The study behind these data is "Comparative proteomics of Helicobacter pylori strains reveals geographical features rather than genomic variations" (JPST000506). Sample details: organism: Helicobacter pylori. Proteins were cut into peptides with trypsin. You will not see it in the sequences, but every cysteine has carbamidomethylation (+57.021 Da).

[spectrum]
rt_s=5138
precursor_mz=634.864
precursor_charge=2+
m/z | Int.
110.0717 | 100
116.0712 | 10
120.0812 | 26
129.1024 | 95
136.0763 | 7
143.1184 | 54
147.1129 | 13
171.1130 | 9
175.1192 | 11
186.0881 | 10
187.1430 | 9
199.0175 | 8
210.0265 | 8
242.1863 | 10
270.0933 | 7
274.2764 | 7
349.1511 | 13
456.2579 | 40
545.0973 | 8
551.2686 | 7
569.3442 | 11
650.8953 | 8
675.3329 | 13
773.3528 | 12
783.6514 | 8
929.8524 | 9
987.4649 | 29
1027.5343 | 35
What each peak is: 175.1192 y1 +R, 456.2579 y4 +PSP, 569.3442 y5 +L, 1027.5343 y9, 242.1863 b2 +KI
Rank 1: KIDETLLPSPR
Confidence: 0.90
Modified residues: none
Formula: C56H97N15O18
Calculated mass: 1267.7136 Da
Intensity explained: 19%
From protein: Oxygen-independent coproporphyrinogen III oxidase (hemN, Q9ZLH0)
Residues: 256-266
Taxon: Helicobacter pylori
Precursor neutral mass: 1267.713 Da